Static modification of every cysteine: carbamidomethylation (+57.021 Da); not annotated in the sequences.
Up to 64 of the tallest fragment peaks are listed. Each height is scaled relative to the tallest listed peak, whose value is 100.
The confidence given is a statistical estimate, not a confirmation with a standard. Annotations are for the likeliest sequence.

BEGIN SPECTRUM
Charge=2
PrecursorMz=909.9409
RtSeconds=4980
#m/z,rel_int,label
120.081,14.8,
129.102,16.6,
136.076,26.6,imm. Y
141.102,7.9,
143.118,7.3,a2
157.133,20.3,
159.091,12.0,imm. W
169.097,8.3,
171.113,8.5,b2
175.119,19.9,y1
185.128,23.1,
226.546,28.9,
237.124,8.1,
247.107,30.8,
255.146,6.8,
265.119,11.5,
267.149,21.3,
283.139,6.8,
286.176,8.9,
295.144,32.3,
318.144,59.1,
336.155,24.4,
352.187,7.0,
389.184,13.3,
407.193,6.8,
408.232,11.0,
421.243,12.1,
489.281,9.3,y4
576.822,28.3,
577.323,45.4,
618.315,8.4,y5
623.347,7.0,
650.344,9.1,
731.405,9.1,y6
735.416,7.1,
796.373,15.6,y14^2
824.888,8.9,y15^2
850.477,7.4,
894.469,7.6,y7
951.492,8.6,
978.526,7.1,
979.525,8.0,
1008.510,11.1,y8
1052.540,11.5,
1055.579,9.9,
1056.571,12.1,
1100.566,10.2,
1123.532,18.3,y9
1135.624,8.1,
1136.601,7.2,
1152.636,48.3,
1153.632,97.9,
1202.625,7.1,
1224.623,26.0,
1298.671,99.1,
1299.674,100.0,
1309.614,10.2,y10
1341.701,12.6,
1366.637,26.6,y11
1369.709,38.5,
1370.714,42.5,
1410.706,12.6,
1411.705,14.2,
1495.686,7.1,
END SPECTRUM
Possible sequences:
1. GIGPGAGWDNYIESINR: 0.99
Chemical formula: C80H119N23O26
Calculated mass: 1817.8697 Da
Error: -1.3 ppm
Matched intensity: 16%
Cleavages seen: 11 of 16
From protein: ABC-type dipeptide transport system, periplasmic component (Ferpe_0409, H9UAK6)
Protein positions: 119-135
Taxon: Fervidobacterium pennivorans
Precursor neutral mass: 1817.867 Da
Cleavage: one end was not made by the enzyme

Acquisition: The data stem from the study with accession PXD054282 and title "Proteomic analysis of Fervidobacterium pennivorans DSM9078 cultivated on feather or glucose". Sample organism: Fervidobacterium pennivorans DSM 9078. The study asks which enzymes the thermophilic anaerobe Fervidobacterium pennivorans DSM 9078 uses to degrade chicken feather keratin. Cells were grown with feather or glucose as the sole carbon source, and both the cellular proteome and the exoproteome were analysed by label-free shotgun proteomics. Sample conditions: strain: DSM 9078; genome: CP003260. The proteins were cleaved with trypsin. Tandem mass spectra were obtained on Orbitrap Exploris 480.